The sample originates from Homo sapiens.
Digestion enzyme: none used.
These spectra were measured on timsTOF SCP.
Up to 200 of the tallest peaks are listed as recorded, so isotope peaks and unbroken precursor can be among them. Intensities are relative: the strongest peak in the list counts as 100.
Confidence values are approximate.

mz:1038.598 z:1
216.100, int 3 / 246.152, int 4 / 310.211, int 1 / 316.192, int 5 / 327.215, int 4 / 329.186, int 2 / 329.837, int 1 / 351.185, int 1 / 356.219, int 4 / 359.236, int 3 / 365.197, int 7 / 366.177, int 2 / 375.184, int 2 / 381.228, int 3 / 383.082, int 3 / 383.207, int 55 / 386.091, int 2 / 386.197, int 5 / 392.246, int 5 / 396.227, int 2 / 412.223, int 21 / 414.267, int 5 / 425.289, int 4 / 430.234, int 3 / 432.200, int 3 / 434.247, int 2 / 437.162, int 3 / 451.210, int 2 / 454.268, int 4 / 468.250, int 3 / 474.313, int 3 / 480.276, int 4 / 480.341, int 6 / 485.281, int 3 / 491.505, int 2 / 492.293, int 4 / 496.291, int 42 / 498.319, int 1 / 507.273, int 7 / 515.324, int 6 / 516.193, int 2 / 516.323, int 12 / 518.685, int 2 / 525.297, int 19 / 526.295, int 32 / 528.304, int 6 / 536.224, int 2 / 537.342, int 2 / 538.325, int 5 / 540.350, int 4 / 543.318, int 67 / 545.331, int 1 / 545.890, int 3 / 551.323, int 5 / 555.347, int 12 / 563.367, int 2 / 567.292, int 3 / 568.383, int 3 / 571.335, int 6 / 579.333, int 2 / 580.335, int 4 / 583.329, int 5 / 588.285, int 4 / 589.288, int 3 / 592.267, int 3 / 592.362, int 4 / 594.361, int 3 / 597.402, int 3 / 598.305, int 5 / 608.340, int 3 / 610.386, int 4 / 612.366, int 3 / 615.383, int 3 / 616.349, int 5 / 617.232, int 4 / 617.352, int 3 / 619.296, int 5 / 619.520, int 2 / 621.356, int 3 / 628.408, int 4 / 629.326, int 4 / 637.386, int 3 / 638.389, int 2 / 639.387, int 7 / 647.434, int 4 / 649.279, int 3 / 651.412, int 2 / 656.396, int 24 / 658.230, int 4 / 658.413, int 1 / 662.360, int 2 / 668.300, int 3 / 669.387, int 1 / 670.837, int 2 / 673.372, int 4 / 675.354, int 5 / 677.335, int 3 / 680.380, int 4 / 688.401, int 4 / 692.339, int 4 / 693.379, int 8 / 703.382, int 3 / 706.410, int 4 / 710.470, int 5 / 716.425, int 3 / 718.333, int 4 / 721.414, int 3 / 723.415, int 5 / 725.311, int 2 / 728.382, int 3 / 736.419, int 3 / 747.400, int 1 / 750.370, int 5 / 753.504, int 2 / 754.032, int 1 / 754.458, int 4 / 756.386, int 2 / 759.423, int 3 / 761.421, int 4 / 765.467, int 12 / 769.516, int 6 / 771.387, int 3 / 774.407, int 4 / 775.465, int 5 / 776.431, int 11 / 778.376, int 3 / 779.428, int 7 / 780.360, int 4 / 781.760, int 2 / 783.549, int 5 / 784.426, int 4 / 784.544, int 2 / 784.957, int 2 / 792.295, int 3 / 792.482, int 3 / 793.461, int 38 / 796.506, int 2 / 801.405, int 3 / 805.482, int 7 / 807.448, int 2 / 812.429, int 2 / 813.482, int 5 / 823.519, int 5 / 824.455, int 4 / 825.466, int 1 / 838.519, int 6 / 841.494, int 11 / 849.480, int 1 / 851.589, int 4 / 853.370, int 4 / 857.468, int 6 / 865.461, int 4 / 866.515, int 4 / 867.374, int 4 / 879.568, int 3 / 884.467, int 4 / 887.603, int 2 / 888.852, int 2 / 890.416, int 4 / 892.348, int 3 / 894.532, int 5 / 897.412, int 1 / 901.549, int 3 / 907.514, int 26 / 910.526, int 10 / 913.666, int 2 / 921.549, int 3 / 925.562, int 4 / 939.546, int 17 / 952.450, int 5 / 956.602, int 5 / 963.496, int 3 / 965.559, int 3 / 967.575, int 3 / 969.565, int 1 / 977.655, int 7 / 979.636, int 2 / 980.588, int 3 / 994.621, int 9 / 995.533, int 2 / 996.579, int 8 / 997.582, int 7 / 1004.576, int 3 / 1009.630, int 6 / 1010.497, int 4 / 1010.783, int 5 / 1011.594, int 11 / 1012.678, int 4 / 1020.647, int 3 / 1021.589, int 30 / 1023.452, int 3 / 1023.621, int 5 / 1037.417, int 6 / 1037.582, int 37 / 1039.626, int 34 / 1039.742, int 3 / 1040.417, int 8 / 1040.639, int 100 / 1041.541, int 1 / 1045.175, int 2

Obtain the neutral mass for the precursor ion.
From (m/z − 1.00728) × 1 we get 1037.591 Da.

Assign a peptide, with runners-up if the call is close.
1. TLTNIIHNL [firm]

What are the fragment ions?
246.152 (y2+); 383.207 (y3+); 496.291 (y4+); 723.415 (y6+); 824.455 (y7+); 316.192 (b3+); 430.234 (b4+); 543.318 (b5+); 656.396 (b6+); 793.461 (b7+); 907.514 (b8+); 365.197 (y3-H2O+); 592.362 (y5-NH3+); 706.410 (y6-NH3+); 807.448 (y7-NH3+); 412.223 (b4-H2O+); 525.297 (b5-H2O+); 526.295 (b5-NH3+); 639.387 (b6-NH3+); 775.465 (b7-H2O+); 776.431 (b7-NH3+); 515.324 (a5+); 628.408 (a6+); 765.467 (a7+); 1021.589 (p-NH3+); 216.100 (TN internal); 329.186 (LTN internal); 825.466 (y7+ isotope)

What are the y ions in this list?
y2, y3, y4, y6 and y7.

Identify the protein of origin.
ORM1-like protein 1 (ORMDL1, Q9P0S3), residues 50 to 58.

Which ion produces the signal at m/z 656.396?
m/z 656.396 is identified as b6+, representing the first 6 residues (TLTNII), charge 1+.

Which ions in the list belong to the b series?
b3, b4, b5, b6, b7 and b8.